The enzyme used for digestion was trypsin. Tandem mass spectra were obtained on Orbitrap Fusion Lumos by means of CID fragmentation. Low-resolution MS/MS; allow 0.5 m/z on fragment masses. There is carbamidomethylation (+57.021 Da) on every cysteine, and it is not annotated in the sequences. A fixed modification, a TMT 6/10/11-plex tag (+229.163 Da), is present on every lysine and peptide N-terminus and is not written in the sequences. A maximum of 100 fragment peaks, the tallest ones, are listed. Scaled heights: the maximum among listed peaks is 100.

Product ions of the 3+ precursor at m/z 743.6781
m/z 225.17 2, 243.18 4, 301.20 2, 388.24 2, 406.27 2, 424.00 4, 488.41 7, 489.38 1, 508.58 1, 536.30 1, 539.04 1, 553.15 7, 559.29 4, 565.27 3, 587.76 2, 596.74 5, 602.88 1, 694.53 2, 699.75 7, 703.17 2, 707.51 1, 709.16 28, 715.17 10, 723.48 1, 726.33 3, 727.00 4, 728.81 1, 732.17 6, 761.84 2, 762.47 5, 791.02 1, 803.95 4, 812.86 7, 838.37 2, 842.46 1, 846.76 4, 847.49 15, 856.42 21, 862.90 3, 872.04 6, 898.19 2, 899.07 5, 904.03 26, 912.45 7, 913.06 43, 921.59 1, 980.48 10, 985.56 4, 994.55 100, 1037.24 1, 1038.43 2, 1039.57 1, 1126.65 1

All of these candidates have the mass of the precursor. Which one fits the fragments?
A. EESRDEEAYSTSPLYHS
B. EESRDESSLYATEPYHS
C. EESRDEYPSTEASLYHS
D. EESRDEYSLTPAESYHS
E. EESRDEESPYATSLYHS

Best fit: E
b and y ion matches: 9 for A, 7 for B, 8 for C, 7 for D and 13 for E.

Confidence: 0.99
Explained peaks:
488.41	b2
912.45	b14++
424.00	b5++
243.18	y2
388.24	y3-H2O
225.17	y2-H2O
489.38	b2 isotope